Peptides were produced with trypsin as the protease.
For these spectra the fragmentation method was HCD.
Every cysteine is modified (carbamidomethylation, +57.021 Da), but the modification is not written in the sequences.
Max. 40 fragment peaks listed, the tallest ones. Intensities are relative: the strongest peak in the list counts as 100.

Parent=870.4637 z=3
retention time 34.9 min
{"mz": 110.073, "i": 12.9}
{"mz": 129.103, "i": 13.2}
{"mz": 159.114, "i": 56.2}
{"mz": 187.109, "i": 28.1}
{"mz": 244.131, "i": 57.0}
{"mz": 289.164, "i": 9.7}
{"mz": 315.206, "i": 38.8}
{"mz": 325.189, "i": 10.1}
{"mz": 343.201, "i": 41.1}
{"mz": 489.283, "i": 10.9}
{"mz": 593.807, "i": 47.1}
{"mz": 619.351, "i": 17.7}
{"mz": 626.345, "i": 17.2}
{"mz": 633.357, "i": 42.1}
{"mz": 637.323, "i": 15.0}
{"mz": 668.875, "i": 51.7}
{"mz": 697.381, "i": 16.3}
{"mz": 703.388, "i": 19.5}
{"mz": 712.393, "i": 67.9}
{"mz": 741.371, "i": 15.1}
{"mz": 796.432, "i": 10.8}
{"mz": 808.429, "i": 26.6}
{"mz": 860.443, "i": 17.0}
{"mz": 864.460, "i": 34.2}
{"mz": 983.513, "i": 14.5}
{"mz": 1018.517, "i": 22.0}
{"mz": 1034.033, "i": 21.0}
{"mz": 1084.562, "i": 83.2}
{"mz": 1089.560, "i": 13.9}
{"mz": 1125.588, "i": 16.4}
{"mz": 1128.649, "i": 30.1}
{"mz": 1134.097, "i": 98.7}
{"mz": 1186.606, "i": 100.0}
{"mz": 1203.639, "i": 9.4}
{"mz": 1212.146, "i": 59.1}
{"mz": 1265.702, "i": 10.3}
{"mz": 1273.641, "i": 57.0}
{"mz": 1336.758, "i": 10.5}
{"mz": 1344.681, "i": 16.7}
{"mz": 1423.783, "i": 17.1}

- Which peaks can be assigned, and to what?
  H immonium at 110.073; a2 at 159.114; b2 at 187.109; b3 at 244.131; y2 at 289.164; a4 at 315.206; b4-H2O at 325.189; b4 at 343.201; y4 at 489.283; y11++ at 593.807; y5 at 626.345; b12++ at 633.357; y12++ at 637.323; b13++ at 668.875; y6 at 697.381; b14-H2O++ at 703.388; b14++ at 712.393; y14++ at 741.371; b16++ at 796.432; y23+++ at 808.429; y7 at 860.443; precursor-H2O+++ at 864.460; y18++ at 983.513; y9 at 1018.517; y19++ at 1034.033; y20++ at 1084.562; y10 at 1089.560; y21-NH3++ at 1125.588; b11 at 1128.649; y21++ at 1134.097; y11 at 1186.606; y23-NH3++ at 1203.639; y23++ at 1212.146; b12 at 1265.702; y12 at 1273.641; b13 at 1336.758; y13 at 1344.681; b14 at 1423.783

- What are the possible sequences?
  SVGVVTTTRVQHASPAGTYAHTVNR, 0.99